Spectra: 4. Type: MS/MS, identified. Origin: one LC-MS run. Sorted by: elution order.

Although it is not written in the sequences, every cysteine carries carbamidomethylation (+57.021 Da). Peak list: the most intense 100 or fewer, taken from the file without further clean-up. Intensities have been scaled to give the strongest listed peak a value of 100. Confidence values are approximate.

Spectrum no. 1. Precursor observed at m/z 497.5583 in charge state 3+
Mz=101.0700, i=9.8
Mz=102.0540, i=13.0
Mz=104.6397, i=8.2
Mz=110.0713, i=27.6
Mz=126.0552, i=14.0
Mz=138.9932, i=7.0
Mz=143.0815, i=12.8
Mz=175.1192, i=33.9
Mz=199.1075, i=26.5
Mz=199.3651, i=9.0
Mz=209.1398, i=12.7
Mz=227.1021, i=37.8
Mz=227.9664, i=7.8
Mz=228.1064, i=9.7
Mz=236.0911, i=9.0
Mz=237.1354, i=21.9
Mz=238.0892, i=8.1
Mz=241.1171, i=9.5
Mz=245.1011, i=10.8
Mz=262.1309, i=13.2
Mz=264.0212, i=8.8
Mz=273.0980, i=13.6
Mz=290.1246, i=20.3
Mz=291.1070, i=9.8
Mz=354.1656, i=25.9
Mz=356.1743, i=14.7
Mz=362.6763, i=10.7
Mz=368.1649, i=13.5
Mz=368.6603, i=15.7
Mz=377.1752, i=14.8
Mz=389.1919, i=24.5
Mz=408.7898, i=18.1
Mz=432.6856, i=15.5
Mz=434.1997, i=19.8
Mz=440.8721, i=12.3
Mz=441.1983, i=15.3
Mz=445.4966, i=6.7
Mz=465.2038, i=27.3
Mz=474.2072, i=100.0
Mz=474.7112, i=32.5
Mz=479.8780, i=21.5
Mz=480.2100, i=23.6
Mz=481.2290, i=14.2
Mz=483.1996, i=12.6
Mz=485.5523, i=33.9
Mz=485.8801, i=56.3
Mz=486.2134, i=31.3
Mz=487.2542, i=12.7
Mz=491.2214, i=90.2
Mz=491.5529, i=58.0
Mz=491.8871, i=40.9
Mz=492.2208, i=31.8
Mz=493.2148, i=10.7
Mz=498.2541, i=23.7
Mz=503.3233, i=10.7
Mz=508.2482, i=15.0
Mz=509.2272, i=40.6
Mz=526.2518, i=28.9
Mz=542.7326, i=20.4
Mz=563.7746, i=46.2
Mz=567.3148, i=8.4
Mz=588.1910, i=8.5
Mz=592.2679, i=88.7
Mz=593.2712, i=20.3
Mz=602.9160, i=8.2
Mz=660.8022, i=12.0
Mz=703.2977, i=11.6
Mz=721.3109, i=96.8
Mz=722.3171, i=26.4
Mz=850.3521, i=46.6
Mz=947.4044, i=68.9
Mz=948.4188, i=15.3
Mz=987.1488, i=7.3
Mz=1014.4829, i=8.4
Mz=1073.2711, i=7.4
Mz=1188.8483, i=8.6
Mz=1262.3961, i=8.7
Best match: (ac)-QHVHPEETGGSDR
Est. probability: 99%
Assigned peaks: imm Q 101.0700, imm E 102.0540, imm H 110.0713, a1 143.0815, y1 175.1192, int(PE-CO) 199.1075, int(HV-CO) 209.1398, int(PE) 227.1021, int(PE) isotope 228.1064, int(HV) 237.1354, b2-H2O 290.1246, b2-NH3 291.1070, y3 377.1752, b3-H2O 389.1919, y4 434.1997, y12^3 440.8721, b7-H2O^2 441.1983, y9-H2O^2 465.2038, y9^2 474.2072, y9^2 isotope 474.7112, y5 491.2214, y5 isotope 492.2208, b4-H2O 526.2518, y10^2 542.7326, y6 592.2679, y6 isotope 593.2712, y12^2 660.8022, y7-H2O 703.2977, y7 721.3109, y7 isotope 722.3171, y8 850.3521, y9 947.4044

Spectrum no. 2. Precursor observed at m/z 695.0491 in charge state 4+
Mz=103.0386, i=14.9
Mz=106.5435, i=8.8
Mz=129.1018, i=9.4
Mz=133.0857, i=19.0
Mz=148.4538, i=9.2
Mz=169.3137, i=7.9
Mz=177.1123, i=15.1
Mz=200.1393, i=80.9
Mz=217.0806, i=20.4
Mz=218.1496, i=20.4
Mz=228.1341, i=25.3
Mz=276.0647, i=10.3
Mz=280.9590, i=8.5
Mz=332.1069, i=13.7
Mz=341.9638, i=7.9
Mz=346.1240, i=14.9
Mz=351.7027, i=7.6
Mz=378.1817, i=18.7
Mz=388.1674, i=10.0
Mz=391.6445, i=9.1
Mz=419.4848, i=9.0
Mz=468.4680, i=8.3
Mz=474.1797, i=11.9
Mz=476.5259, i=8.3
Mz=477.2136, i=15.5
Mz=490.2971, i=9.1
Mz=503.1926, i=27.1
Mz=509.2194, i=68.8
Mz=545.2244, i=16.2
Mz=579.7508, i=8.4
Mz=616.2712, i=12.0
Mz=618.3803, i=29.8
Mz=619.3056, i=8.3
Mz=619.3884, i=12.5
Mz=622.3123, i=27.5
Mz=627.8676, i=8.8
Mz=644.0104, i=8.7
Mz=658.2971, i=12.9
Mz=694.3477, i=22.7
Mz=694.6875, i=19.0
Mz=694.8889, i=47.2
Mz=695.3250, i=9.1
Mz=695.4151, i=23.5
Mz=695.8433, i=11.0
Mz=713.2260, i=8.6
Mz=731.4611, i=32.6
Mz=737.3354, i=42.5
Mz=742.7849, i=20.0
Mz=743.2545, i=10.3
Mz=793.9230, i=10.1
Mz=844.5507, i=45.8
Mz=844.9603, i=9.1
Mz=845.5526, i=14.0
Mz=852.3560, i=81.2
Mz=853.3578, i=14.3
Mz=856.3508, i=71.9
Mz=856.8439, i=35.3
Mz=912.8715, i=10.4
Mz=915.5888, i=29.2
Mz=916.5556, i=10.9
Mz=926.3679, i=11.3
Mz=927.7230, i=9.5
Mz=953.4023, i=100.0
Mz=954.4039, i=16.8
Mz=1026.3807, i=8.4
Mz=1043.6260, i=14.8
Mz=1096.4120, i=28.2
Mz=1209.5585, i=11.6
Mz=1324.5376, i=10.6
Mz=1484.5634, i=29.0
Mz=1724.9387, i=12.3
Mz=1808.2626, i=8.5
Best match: NICDISCDKFLDDDITDDIMCAK
Est. probability: 99%
Assigned peaks: y1-H2O 129.1018, a2 200.1393, int(TD) 217.0806, y2 218.1496, b2 228.1341, int(CD) 276.0647, int(TDD) 332.1069, y3 378.1817, b3 388.1674, y8^2 477.2136, b4 503.1926, y4 509.2194, b9-NH3^2 545.2244, b5 616.2712, y5 622.3123, y6 737.3354, y7 852.3560, y7 isotope 853.3578, b14^2 856.3508, y8 953.4023, y8 isotope 954.4039

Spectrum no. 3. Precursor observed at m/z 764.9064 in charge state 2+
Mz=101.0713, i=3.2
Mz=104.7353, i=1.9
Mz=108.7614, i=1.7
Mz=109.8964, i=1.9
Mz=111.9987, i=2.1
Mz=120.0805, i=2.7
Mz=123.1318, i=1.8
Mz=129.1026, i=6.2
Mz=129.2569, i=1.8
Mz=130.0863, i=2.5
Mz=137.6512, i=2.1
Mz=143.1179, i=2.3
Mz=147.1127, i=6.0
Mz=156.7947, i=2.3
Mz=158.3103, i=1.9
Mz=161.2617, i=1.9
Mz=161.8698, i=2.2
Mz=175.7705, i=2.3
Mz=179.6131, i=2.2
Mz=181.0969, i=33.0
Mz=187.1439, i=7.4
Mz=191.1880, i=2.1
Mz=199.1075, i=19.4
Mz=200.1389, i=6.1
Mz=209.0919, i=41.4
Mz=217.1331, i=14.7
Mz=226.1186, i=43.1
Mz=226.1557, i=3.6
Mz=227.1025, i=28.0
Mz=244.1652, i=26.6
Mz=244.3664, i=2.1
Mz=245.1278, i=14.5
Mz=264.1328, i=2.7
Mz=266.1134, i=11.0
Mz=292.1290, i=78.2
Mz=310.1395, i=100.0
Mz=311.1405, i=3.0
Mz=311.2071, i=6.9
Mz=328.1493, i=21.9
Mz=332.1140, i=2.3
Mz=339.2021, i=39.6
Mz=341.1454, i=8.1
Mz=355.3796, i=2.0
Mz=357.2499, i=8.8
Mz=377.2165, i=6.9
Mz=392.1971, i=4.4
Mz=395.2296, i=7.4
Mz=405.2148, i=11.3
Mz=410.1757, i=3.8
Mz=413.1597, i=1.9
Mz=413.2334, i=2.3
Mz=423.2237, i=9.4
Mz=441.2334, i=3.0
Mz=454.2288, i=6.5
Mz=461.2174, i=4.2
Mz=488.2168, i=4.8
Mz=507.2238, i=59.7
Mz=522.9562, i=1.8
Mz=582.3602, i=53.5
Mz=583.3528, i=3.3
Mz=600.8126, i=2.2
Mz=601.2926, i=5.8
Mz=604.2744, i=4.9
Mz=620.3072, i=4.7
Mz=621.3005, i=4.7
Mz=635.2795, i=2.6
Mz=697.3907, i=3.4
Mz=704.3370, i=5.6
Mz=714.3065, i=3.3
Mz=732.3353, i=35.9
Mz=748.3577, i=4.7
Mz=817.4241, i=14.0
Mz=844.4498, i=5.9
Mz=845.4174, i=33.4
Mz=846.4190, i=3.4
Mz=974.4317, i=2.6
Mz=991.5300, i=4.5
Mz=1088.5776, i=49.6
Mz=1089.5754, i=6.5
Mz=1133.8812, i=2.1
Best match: (ac)-SPTIPFFDPQIPK
Est. probability: 99%
Assigned peaks: imm Q 101.0713, imm F 120.0805, y1-H2O 129.1026, y1-NH3 130.0863, y1 147.1127, a2 199.1075, b2-H2O 209.0919, int(PF-CO) 217.1331, int(PQ) 226.1186, y2-H2O 226.1557, b2 227.1025, y2 244.1652, int(PF) 245.1278, b3-H2O 310.1395, b3-H2O isotope 311.1405, b3 328.1493, int(PQI) 339.2021, int(DPQ) 341.1454, y3 357.2499, int(PFF) 392.1971, b4-H2O 423.2237, b4 441.2334, int(DPQI) 454.2288, int(FDPQ) 488.2168, int(PFFD) 507.2238, y5 582.3602, int(PFFDP) 604.2744, y6 697.3907, int(PFFDPQ) 732.3353, y7 844.4498, y8 991.5300, y9 1088.5776, y9 isotope 1089.5754

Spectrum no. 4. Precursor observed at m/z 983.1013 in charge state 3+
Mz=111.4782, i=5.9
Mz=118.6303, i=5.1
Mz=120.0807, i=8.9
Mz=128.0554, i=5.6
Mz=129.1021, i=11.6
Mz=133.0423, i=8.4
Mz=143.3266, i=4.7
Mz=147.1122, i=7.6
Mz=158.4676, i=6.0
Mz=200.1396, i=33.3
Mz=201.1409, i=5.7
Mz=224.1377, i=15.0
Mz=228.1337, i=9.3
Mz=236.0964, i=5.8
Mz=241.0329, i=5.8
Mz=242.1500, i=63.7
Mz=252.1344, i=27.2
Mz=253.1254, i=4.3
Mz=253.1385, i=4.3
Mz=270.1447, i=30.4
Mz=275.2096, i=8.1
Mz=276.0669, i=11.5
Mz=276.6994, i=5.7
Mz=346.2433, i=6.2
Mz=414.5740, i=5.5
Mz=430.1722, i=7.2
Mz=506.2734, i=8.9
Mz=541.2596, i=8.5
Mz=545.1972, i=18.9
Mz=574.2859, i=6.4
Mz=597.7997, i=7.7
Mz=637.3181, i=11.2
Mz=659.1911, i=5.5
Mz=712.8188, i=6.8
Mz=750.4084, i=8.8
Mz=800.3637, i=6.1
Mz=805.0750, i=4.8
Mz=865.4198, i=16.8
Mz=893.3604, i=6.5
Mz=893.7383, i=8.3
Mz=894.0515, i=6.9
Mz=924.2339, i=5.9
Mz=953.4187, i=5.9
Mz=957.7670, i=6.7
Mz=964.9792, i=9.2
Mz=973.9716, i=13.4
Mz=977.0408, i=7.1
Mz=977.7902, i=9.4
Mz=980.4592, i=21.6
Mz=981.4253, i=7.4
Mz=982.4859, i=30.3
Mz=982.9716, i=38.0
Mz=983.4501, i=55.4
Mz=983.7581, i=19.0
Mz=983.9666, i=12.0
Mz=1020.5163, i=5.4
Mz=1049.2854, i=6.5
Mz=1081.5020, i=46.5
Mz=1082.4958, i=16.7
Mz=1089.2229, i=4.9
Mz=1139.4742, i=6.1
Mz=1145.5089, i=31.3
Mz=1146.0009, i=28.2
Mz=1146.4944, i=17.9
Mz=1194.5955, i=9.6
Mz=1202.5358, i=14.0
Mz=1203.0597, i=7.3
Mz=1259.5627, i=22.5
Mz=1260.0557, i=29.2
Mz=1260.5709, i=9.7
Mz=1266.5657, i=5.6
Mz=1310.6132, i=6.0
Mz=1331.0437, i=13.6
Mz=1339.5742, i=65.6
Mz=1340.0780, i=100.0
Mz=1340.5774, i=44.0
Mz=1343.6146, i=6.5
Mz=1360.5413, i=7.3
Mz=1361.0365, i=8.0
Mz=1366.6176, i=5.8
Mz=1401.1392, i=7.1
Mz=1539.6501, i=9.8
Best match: (ac)-NICDISCDKFLDDDITDDIMCAKK
Est. probability: 99%
Assigned peaks: imm F 120.0807, y1-H2O 129.1021, imm C(cam) 133.0423, y1 147.1122, int(AK) 200.1396, int(AK) isotope 201.1409, a2 242.1500, b2-H2O 252.1344, b2-H2O isotope 253.1385, b2 270.1447, y2 275.2096, int(CD) 276.0669, y3 346.2433, b3 430.1722, y4 506.2734, y9^2 541.2596, b4 545.1972, y10^2 597.7997, y5 637.3181, y12^2 712.8188, y6 750.4084, y7 865.4198, y8 980.4592, y9 1081.5020, y9 isotope 1082.4958, y19^2 1145.5089, y19^2 isotope 1146.0009, y19^2 2nd isotope 1146.4944, y10 1194.5955, y21^2 1259.5627, y21^2 isotope 1260.0557, y22-NH3^2 1331.0437, y22^2 1339.5742, y22^2 isotope 1340.0780, y22^2 2nd isotope 1340.5774, y13 1539.6501

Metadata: Sample organism: Homo sapiens. The proteins had been digested by trypsin. The spectra were recorded with HCD fragmentation.